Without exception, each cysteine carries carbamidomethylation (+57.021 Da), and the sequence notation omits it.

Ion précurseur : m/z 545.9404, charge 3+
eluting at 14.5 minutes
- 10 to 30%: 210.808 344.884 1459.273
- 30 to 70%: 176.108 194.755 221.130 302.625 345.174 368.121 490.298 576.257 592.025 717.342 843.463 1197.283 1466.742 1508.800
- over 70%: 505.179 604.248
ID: DDHHVISNEVNKTK (confidence 0.90)
Modifications: none; Chemical formula: C68H110N22O25; Calculated monoisotopic mass: 1634.8012 Da; Intensity explained: 41%; Bonds covered: 4 of 13; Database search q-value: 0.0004; Precursor neutral mass: 1634.799 Da; Order taken from the database: D1-H3, I6-V10, N11-K14
Explained peaks: [(604.248, "b5"), (505.179, "b4"), (490.298, "y4"), (368.121, "b3"), (302.625, "b5²⁺")]

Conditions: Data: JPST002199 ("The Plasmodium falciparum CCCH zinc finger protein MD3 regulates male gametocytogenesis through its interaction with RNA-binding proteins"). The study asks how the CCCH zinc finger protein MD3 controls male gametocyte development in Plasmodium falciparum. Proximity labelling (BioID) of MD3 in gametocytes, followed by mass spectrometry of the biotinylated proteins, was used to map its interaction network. Recorded for this sample: organism: Plasmodium falciparum. Enzyme: trypsin. Which fragmentation method? HCD.